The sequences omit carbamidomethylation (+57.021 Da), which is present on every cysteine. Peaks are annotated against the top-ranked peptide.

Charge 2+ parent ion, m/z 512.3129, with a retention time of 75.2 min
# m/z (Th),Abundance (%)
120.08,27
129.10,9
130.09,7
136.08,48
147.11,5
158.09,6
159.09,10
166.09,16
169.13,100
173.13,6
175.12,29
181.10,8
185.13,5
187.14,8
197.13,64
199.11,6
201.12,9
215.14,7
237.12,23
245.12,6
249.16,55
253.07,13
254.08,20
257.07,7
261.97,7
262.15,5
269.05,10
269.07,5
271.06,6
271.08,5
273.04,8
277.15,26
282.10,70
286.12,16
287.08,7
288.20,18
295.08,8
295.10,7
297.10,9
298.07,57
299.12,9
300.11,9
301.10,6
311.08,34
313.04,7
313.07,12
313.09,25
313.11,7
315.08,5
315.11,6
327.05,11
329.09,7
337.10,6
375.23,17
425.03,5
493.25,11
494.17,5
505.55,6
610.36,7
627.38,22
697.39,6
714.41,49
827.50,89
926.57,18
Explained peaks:
- 175.12: y1
- 288.20: y2
- 627.38: y5
- 714.41: y6
- 827.50: y7
- 926.57: y8
- 197.13: b2
- 158.09: y1-NH3
- 610.36: y5-NH3
- 697.39: y6-NH3
- 169.13: a2
Proposed sequence: PVISPLELR
Confidence: very strong, 99%
Runners-up: none
Modifications: none
Precursor mass error: -1.2 ppm
Matched intensity: 36%
Bond coverage: 6 of 8
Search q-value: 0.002
Source protein: Serine/threonine-protein kinase N2 (PKN2, Q16513)
Location: 210-218
Taxon: Homo sapiens
Order not fixed by the main ion series: P5-E7

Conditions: Sampled organism(s): Homo sapiens. The sample: strain: hTERT ipn02.3 2lambda Schwann cell line; material: cultured Schwann cells; genotype: NF2 knockout; clone: NF2 knockout clone 3; medium: DMEM with 10% fetal bovine serum; extract: multiplexed kinase inhibitor bead (MIB) enrichment. Peptides were produced with trypsin as the protease. Which instrument and fragmentation? Q Exactive HF and HCD.